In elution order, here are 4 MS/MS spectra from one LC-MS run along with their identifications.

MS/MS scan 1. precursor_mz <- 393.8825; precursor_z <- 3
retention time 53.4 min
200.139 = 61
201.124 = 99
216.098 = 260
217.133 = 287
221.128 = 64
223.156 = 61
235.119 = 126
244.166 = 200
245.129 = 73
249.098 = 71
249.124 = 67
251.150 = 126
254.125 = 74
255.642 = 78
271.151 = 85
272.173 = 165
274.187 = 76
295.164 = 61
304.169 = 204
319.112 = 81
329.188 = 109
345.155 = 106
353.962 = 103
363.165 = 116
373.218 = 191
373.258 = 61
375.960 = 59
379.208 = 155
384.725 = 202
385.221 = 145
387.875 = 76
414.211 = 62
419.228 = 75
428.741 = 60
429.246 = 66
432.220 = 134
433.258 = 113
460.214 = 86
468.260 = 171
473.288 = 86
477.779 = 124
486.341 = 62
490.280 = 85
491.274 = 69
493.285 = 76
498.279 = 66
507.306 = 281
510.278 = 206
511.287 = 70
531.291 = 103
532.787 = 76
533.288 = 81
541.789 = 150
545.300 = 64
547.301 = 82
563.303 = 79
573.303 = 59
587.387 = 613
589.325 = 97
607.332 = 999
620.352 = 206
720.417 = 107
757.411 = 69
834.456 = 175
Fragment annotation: 272.17 (y2), 373.22 (y3), 510.28 (y4), 255.64 (y4++), 607.33 (y5), 304.17 (y5++), 720.42 (y6), 834.46 (y7), 468.26 (y8++), 541.79 (y9++), 245.13 (b2), 460.21 (b4), 573.30 (b5), 589.33 (y5-H2O), 295.16 (y5-H2O++), 532.79 (y9-H2O++), 217.13 (a2), 387.88 (parent-H2O+++), 345.16 (FTN-H2O internal), 363.17 (FTN internal), 533.29 (y9-H2O++ iso1)
Possible peptides:
- PFTNLPHTPR | 99%
Mods: none
Protein's organism: Homo sapiens
Precursor neutral mass: 1178.626 Da

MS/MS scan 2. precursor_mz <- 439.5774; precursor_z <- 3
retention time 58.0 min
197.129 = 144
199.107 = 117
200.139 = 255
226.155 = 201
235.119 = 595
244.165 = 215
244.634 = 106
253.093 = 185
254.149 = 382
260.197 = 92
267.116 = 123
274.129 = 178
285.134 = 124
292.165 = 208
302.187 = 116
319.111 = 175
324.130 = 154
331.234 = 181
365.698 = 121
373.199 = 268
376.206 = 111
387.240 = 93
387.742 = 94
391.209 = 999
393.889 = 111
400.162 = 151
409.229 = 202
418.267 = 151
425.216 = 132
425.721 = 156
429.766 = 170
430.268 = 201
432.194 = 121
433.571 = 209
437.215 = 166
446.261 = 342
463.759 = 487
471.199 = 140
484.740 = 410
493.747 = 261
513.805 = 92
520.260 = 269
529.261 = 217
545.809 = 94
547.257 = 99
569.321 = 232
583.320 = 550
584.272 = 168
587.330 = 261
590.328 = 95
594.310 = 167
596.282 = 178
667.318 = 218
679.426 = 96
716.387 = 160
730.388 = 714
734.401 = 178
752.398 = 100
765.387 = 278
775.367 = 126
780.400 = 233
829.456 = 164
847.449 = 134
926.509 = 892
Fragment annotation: 260.20 (y2), 331.23 (y3), 446.26 (y4), 583.32 (y5), 292.17 (y5++), 730.39 (y6), 365.70 (y6++), 829.46 (y7), 926.51 (y8), 463.76 (y8++), 590.33 (y11++), 393.89 (y11+++), 235.12 (b2), 391.21 (b4), 244.63 (b5++), 587.33 (b6), 734.40 (b7), 493.75 (b9++), 529.26 (b10++), 274.13 (b3-H2O), 373.20 (b4-H2O), 569.32 (b6-H2O), 716.39 (b7-H2O), 484.74 (b9-H2O++), 520.26 (b10-H2O++), 433.57 (parent-H2O+++), 197.13 (VP internal), 253.09 (HD internal), 254.15 (PGV internal), 285.13 (FH internal), 324.13 (HDA internal), 400.16 (FHD internal), 437.22 (HDAL internal), 471.20 (FHDA internal), 596.28 (PVFHD internal), 667.32 (PVFHDA internal)
Possible peptides:
- HPGVPVFHDALK | 99%
Mods: none
Protein's organism: Homo sapiens
Precursor neutral mass: 1315.710 Da

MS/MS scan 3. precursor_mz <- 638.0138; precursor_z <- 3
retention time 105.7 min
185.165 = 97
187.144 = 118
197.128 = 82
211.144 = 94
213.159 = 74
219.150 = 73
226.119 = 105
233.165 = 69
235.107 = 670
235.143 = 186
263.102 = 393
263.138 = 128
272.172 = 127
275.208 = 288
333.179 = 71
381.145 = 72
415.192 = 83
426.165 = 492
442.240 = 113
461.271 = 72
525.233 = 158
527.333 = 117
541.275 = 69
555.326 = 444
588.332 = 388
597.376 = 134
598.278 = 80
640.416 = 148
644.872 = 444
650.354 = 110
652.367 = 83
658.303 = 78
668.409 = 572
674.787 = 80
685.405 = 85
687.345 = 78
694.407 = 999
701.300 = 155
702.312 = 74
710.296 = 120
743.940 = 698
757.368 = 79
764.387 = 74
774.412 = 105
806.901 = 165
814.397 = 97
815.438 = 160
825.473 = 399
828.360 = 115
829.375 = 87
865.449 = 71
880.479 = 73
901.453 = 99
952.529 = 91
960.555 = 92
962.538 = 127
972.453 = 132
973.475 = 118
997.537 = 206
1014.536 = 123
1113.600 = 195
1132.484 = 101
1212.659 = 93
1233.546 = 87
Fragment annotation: 275.21 (y2), 461.27 (y4), 962.54 (y9), 588.33 (y11++), 644.87 (y12++), 694.41 (y13++), 743.94 (y14++), 825.47 (y15++), 263.10 (b2), 426.17 (b3), 525.23 (b4), 685.41 (y13-H2O++), 235.11 (a2), 185.17 (VL-CO internal), 213.16 (VL internal), 235.14 (YV-CO internal), 263.14 (YV internal)
Possible peptides:
- DFYVVLGRPGFSIADKK | 90%
Mods: none
Protein's organism: Homo sapiens
Precursor neutral mass: 1911.020 Da

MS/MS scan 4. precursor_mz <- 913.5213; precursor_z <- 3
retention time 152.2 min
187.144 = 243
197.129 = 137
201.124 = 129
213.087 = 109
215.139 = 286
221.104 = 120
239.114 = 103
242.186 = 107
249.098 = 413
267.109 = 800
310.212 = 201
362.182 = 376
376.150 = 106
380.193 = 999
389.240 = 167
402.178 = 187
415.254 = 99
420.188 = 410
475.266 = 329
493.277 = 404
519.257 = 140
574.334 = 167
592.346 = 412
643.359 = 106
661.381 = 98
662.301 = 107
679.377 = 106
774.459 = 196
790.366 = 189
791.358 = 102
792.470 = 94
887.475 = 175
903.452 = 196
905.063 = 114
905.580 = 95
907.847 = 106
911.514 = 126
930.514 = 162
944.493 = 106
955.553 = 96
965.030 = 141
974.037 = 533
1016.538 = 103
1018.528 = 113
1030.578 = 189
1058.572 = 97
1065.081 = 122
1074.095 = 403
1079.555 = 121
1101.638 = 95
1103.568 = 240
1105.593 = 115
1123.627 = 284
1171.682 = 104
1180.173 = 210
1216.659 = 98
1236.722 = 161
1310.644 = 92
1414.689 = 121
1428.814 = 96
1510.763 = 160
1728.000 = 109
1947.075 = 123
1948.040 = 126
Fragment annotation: 420.19 (y3), 519.26 (y4), 1018.53 (y9), 1510.76 (y13), 1947.08 (y17), 974.04 (y17++), 1030.58 (y18++), 1074.10 (y19++), 1123.63 (y20++), 1180.17 (y21++), 1236.72 (y22++), 267.11 (b2), 380.19 (b3), 493.28 (b4), 592.35 (b5), 679.38 (b6), 792.47 (b7), 402.18 (y3-H2O), 965.03 (y17-H2O++), 1065.08 (y19-H2O++), 249.10 (b2-H2O), 362.18 (b3-H2O), 475.27 (b4-H2O), 574.33 (b5-H2O), 774.46 (b7-H2O), 1101.64 (b20-H2O++), 239.11 (a2), 907.85 (parent-NH3+++), 201.12 (SI internal)
Possible peptides:
- EHLLVSIPLLINHLQAESIVVHTY | 90%
Mods: none
Protein's organism: Homo sapiens
Precursor neutral mass: 2737.542 Da

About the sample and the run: Sample origin: Homo sapiens. Sample conditions: run type: fraction series; material: cell lysate tryptic digest; method: 2D SCX-RP UHPLC-MS/MS, long gradients; fraction: SCX 500 mM salt step. Precursor fragmentation: HCD.